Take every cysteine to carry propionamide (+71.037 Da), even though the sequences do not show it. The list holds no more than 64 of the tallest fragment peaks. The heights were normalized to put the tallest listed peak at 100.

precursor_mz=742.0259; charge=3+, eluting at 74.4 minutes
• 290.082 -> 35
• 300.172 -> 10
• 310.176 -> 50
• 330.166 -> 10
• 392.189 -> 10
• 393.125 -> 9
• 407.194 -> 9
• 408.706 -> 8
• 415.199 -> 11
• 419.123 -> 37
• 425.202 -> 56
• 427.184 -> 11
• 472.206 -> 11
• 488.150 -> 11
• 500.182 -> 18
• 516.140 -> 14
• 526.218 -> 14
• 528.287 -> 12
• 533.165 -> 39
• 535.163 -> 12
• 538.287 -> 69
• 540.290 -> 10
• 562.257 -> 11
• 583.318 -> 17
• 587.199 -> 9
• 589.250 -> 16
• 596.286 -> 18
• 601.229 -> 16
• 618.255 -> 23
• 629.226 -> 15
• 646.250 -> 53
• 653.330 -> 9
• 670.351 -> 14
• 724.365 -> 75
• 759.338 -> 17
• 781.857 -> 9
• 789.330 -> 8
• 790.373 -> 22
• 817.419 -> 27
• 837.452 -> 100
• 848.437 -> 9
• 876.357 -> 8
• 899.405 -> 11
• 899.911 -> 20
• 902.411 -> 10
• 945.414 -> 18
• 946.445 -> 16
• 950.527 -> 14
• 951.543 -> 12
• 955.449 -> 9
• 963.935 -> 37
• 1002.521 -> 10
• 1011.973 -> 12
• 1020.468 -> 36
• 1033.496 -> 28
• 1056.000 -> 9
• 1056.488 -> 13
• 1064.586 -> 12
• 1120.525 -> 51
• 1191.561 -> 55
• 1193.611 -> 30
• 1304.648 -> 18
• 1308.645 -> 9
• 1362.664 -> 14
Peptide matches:
- LALESMCTLASSEFSHEAVK: very high, 99%
PTMs: only the fixed ones; Elemental formula: C95H154N24O33S2; Error: +0.3 ppm; Bonds covered: 13 of 19; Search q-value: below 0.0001; Observed mass: 2223.056 Da; Peptide ends: one end was not made by the enzyme; Order not fixed by the main ion series: S5-M6, C7-T8, H16-K20
What each peak is: 330.166 (internal LES), 393.125 (internal SMC), 583.318 (y_5), 596.286 (y_11²⁺), 653.330 (y_6-NH3), 670.351 (y_6), 781.857 (y_14-NH3²⁺), 790.373 (y_14²⁺), 817.419 (y_7), 899.405 (y_16²⁺), 899.911 (y_16²⁺+i), 902.411 (b_8-H2O), 945.414 (b_17-H2O²⁺), 946.445 (y_8), 963.935 (y_17²⁺), 1011.973 (y_18-NH3²⁺), 1020.468 (y_18²⁺), 1033.496 (b_9), 1056.000 (y_19²⁺), 1120.525 (y_10), 1191.561 (b_11), 1304.648 (y_12)

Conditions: This sample is of Homo sapiens origin. Sample conditions: material: cerebral cortex; clinical group: chronic traumatic encephalopathy; extract: sarkosyl-insoluble fraction. Protease for the digest: trypsin. Mass spectrometer used: timsTOF Pro.